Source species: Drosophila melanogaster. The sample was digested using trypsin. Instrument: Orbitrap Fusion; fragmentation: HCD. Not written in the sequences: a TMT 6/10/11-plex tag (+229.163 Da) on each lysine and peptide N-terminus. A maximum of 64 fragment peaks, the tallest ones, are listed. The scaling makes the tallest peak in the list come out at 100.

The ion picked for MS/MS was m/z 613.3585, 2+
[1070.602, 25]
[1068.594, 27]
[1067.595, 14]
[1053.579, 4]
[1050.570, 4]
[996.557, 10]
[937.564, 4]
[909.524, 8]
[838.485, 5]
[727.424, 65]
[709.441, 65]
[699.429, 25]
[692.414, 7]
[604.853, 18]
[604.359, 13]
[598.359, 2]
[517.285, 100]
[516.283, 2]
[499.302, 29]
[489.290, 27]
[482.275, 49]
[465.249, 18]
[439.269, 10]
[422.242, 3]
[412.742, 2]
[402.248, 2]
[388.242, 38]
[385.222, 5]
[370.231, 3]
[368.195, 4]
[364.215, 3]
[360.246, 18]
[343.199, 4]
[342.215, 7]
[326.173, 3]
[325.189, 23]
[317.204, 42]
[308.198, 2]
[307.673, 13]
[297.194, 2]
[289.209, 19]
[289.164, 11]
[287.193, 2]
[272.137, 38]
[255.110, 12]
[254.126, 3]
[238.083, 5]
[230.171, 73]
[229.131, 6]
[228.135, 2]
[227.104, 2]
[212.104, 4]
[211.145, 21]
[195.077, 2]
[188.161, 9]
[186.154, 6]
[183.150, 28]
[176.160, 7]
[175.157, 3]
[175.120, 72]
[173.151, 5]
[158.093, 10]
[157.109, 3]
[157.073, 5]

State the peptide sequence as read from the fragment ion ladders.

The precursor ion (m/z 613.3585, charge 2+) has a neutral mass of 1224.702 Da.

y ladder from the C-terminus, baseline water + proton = 19.018:
y1 175.120: +156.102 = R
y2 289.164: +114.044 = N
y3 402.248: +113.084 = L/I
y4 499.302: +97.054 = P
y6 709.441: +210.139 = a gap, perhaps L/I + P
y7 838.485: +129.044 = E
y8 909.524: +71.039 = A
What is left from the last y ion to MH+: 316.19 = S with the terminal +229.16

b series, reading in from the N-terminus, initial value a proton (1.007):
b1 317.204: +316.197 = S with the terminal +229.16
b2 388.242: +71.038 = A
b3 517.285: +129.043 = E
b5 727.424: +210.139 = a gap, perhaps L/I + P
b7 937.564: +210.140 = a gap, perhaps L/I + P
Difference between MH+ less water and the last b ion: 270.14 = a gap, perhaps N + R

Reading, N- to C-terminus: SAE(210.139 Da)PLNR (unresolved stretches are given as masses). L = Leu or Ile.

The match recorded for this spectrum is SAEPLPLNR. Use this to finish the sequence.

- PL: calculated 210.137, observed 210.139
Its calculated mass is 1224.703 Da, and the precursor gives 1224.702.

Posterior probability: 99%
Peaks accounted for:
  157.109 y1-H2O
  158.093 y1-NH3
  175.120 y1
  183.150 int. PL-CO
  211.145 int. PL
  227.104 int. EP
  228.135 int. LN
  230.171 intact tag
  272.137 y2-NH3
  289.164 y2
  289.209 a1
  308.198 int. PLP
  317.204 b1
  325.189 int. PLN
  360.246 a2
  370.231 b2-H2O
  385.222 y3-NH3
  388.242 b2
  402.248 y3
  482.275 y4-NH3
  489.290 a3
  499.302 y4
  517.285 b3
  604.359 precursor-H2O^2
  604.853 precursor-NH3^2
  692.414 y6-NH3
  699.429 a5
  709.441 y6
  727.424 b5
  838.485 y7
  909.524 y8
  937.564 b7